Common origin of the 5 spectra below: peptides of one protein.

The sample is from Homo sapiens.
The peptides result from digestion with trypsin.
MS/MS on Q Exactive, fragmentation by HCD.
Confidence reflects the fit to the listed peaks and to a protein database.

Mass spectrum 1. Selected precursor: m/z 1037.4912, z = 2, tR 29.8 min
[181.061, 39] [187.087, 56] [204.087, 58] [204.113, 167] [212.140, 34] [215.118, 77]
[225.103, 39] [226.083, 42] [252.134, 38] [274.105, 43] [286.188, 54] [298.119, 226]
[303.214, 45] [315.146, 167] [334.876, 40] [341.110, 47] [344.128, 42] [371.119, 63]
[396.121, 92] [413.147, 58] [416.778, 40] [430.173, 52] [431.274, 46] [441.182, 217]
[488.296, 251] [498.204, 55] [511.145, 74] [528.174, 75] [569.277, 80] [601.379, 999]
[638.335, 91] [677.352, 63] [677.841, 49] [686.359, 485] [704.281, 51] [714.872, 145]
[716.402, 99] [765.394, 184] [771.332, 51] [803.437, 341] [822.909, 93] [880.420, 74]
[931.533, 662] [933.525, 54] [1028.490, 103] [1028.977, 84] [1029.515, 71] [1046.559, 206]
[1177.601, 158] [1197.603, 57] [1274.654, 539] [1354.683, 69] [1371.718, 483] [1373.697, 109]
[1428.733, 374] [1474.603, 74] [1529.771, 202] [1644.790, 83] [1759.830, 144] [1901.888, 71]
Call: WQDDTGPPMDKSDLGQKR 99%
Ion assignments: 252.13: internal GPP, 274.11: internal DTG, 286.19: y2-NH3, 298.12: b2-NH3, 303.21: y2, 315.15: b2, 344.13: internal PMD, 413.15: b3-NH3, 430.17: b3, 431.27: y3, 441.18: internal PPMD, 488.30: y4, 528.17: b4-NH3, 569.28: internal PPMDK, 601.38: y5, 677.35: y12-H2O 2+, 677.84: y12-NH3 2+, 686.36: y12 2+, 714.87: y13 2+, 716.40: y6, 765.39: y14 2+, 803.44: y7, 822.91: y15 2+, 880.42: y16 2+, 931.53: y8, 1028.49: precursor-H2O 2+, 1028.98: precursor-NH3 2+, 1046.56: y9, 1177.60: y10, 1274.65: y11, 1354.68: y12-NH3, 1371.72: y12, 1428.73: y13, 1529.77: y14, 1644.79: y15, 1759.83: y16

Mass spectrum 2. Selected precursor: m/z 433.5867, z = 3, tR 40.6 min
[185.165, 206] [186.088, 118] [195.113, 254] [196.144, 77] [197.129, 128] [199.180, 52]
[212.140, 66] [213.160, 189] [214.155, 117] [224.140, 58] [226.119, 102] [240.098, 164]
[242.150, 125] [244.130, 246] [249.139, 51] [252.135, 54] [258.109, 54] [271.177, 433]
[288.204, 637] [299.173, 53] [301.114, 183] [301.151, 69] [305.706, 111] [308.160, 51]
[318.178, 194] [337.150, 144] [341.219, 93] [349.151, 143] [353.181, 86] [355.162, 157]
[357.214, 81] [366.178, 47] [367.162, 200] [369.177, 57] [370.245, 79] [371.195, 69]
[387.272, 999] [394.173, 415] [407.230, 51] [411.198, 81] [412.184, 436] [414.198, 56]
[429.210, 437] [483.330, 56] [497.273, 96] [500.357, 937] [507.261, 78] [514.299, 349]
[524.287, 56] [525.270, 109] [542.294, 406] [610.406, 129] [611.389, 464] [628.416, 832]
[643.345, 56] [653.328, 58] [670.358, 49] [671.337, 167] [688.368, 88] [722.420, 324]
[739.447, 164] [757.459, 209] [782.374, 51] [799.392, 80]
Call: KDGQIEQLVLR 99%
Ion assignments: 185.17: internal LV-CO, 186.09: internal GQ, 213.16: internal LV, 214.16: internal QI-CO, 226.12: b2-H2O, 240.10: internal EQ-H2O, 242.15: internal QI, 244.13: b2, 258.11: internal EQ, 271.18: y2-NH3, 288.20: y2, 299.17: internal GQI, 301.11: internal DGQ, 301.15: b3, 341.22: internal QLV, 353.18: internal QIE-H2O, 370.25: y3-NH3, 371.20: internal QIE, 387.27: y3, 411.20: b4-H2O, 412.18: b4-NH3, 414.20: internal DGQI, 429.21: b4, 483.33: y4-NH3, 497.27: b9-H2O 2+, 500.36: y4, 514.30: a5, 524.29: b5-H2O, 525.27: b5-NH3, 542.29: b5, 611.39: y5-NH3, 628.42: y5, 643.35: a6, 653.33: b6-H2O, 671.34: b6, 739.45: y6-H2O, 757.46: y6, 782.37: b7-NH3, 799.39: b7

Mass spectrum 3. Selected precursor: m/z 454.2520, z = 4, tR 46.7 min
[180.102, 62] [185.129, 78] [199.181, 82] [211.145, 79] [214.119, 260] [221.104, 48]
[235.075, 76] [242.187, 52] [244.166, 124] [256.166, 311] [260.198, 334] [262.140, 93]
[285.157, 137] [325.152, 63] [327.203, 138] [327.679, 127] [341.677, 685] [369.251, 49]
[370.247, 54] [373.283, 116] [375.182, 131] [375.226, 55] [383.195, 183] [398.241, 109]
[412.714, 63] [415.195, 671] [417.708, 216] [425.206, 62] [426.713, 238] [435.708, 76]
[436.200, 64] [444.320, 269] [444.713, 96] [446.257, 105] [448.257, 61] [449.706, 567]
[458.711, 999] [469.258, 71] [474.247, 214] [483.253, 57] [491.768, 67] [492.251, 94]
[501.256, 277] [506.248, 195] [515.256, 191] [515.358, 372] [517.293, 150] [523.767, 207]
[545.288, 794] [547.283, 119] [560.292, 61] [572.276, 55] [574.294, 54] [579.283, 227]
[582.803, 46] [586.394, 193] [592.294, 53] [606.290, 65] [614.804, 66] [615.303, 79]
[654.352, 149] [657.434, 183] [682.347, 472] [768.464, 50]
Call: RMSVAHM(+15.99)SLQAAAALLK 99%
Ion assignments: 185.13: internal AL, 214.12: internal AAA, 235.08: internal M(+15.99)S, 242.19: y2-H2O, 256.17: internal AAL, 260.20: y2, 285.16: internal AAAA, 327.20: internal AAAL, 341.68: b6 2+, 369.25: internal AALL, 373.28: y3, 375.18: b3, 415.20: b7 2+, 444.32: y4, 446.26: a4, 449.71: b8-H2O 2+, 458.71: b8 2+, 474.25: b4, 506.25: b9-H2O 2+, 515.26: b9 2+, 515.36: y5, 517.29: a5, 545.29: b5, 579.28: b10 2+, 586.39: y6, 606.29: b11-NH3 2+, 614.80: b11 2+, 615.30: b11 2+ isotope, 654.35: a6, 657.43: y7, 682.35: b6, 768.46: y8-NH3

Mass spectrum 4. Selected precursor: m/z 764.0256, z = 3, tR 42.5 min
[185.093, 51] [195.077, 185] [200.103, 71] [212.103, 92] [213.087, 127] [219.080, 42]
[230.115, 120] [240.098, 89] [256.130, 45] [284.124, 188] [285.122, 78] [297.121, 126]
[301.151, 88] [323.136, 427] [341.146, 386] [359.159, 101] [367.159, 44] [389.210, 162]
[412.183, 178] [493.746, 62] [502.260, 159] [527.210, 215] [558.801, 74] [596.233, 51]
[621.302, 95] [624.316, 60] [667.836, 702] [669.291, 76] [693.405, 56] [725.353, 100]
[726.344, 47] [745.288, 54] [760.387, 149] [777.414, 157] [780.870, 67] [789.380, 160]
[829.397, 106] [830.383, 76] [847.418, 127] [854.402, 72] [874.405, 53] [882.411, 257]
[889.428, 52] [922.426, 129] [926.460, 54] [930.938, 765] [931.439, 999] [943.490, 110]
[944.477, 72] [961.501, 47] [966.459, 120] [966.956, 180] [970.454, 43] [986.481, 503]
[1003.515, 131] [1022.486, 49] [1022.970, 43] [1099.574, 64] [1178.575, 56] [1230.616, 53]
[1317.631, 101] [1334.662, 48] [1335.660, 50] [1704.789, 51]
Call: ETQAPGEQDSMLPEGFQNRR 99%
Ion assignments: 200.10: internal QA, 212.10: internal TQ-H2O, 213.09: b2-H2O, 219.08: internal SM, 230.12: internal TQ, 284.12: internal PGE, 301.15: internal TQA, 341.15: b3-H2O, 359.16: b3, 389.21: y6 2+, 412.18: b4-H2O, 493.75: y8-NH3 2+, 502.26: y8 2+, 527.21: internal PGEQD, 558.80: y9 2+, 624.32: y10 2+, 667.84: y11 2+, 725.35: y12 2+, 760.39: y6-NH3, 777.41: y6, 780.87: y13-NH3 2+, 789.38: y13 2+, 882.41: y15 2+, 889.43: y7-NH3, 922.43: y16-NH3 2+, 930.94: y16 2+, 931.44: y16 2+ isotope, 966.46: y17 2+, 966.96: y17 2+ isotope, 986.48: y8-NH3, 1003.52: y8, 1099.57: y9-NH3, 1230.62: y10-NH3, 1317.63: y11-NH3, 1334.66: y11, 1335.66: y11 isotope

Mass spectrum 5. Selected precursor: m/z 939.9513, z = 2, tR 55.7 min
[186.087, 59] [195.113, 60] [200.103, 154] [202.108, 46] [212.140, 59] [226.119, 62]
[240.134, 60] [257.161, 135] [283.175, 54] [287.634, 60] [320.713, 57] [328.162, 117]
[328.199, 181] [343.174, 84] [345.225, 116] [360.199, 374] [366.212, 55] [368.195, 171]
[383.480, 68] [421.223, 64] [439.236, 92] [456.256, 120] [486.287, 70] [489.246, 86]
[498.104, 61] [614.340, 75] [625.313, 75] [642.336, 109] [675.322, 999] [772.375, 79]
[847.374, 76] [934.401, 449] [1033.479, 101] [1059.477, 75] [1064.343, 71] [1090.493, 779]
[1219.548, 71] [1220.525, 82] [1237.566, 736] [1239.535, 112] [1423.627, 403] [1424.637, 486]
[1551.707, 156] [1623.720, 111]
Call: KGAAQWFGVSGDWEGQR 99%
Ion assignments: 186.09: internal GQ, 200.10: internal AQ, 240.13: b3-NH3, 257.16: b3, 328.16: internal GAAQ, 328.20: b4, 343.17: y3-NH3, 360.20: y3, 439.24: b5-NH3, 456.26: b5, 489.25: y4, 614.34: a6, 625.31: b6-NH3, 642.34: b6, 675.32: y5, 772.38: b7-NH3, 847.37: y7, 934.40: y8, 1033.48: y9, 1090.49: y10, 1219.55: y11-H2O, 1220.53: y11-NH3, 1237.57: y11, 1423.63: y12, 1424.64: y12 isotope, 1551.71: y13

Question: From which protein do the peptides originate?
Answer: Inactive rhomboid protein 2 (RHBDF2, Q6PJF5).

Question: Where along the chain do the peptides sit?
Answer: ETQAPGEQDSMLPEGFQNRR (37-56), KGAAQWFGVSGDWEGQR (120-136), RMSVAHMSLQAAAALLK (237-253), KDGQIEQLVLR (479-489), WQDDTGPPMDKSDLGQKR (526-543).

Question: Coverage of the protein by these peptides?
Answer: Of the 856 residues in the protein, the peptides cover 83, or 10%.